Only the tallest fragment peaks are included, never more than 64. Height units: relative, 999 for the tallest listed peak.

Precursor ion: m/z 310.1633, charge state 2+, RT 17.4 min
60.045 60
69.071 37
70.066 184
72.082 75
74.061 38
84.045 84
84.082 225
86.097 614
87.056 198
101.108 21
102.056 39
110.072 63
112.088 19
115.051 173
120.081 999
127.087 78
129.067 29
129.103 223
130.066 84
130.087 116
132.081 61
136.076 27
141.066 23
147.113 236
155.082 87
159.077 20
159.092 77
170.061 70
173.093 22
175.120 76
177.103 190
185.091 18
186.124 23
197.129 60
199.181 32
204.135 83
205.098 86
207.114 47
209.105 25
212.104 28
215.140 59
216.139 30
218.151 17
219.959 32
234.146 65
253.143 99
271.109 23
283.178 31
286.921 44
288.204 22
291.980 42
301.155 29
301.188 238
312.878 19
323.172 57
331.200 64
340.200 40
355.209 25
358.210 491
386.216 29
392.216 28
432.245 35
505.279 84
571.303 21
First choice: GGFGPGK
Probability: 0.99
Also possible: none found
Modifications: none
Elemental formula: C28H42N8O8
Precursor mass error: -0.8 ppm
Explained intensity: 63%
Neutral mass: 618.312 Da
Residues whose order the peaks leave open: none
Fragment annotation: 147.113 = y1 | 204.135 = y2 | 301.188 = y3 | 358.210 = y4 | 505.279 = y5 | 253.143 = y5++ | 115.051 = b2 | 129.103 = y1-H2O | 130.087 = y1-NH3 | 186.124 = y2-H2O | 283.178 = y3-H2O | 340.200 = y4-H2O | 87.056 = a2 | 127.087 = internal-GP-CO | 155.082 = internal-GP | 177.103 = internal-GF-CO | 205.098 = internal-GF | 212.104 = internal-GPG | 70.066 = immonium P | 84.082 = immonium K-NH3 | 101.108 = immonium K | 120.081 = immonium F

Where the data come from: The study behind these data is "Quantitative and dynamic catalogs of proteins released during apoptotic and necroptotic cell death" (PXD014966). Species: Homo sapiens. Experimental condition: time: 7 h; method: label-free. Digestion of the proteins employed trypsin. Tandem mass spectra were obtained by HCD.